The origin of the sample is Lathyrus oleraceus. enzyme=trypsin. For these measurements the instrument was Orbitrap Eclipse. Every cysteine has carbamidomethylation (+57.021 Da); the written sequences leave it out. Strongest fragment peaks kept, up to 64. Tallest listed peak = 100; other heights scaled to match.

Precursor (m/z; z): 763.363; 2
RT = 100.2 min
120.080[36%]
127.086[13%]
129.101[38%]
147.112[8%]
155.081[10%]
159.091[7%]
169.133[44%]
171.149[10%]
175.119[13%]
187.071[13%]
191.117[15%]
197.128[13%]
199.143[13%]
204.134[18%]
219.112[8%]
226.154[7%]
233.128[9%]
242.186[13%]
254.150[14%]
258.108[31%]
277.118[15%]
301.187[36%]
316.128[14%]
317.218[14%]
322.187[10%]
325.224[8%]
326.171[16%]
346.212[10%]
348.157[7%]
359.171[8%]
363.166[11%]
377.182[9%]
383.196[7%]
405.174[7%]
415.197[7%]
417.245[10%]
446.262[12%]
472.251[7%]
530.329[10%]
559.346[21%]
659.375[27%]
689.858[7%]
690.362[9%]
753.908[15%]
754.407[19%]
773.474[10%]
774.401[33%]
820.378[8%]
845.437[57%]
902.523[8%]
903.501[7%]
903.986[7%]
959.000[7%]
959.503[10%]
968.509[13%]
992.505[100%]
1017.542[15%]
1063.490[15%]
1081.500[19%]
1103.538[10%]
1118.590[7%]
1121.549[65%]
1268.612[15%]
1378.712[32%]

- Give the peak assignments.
  120.080 imm. F; 175.119 y1; 187.071 b2; 258.108 b3; 348.157 internal-AFE; 377.182 a4; 405.174 b4; 417.245 y3; 530.329 y4; 659.375 y5; 774.401 y6; 845.437 y7; 992.505 y8; 1103.538 y9-H2O; 1121.549 y9; 1268.612 y10

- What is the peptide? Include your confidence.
  - ADAFEFADQ(+0.98)ILER (0.99)

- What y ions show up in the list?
  y1, y3, y4, y5, y6, y7, y8, y9 and y10.

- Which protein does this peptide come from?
  TPM domain-containing protein (KIW84_064017, A0A9D4WBK9, Pisum sativum), residues 146 to 158.

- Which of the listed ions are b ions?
  b2, b3 and b4.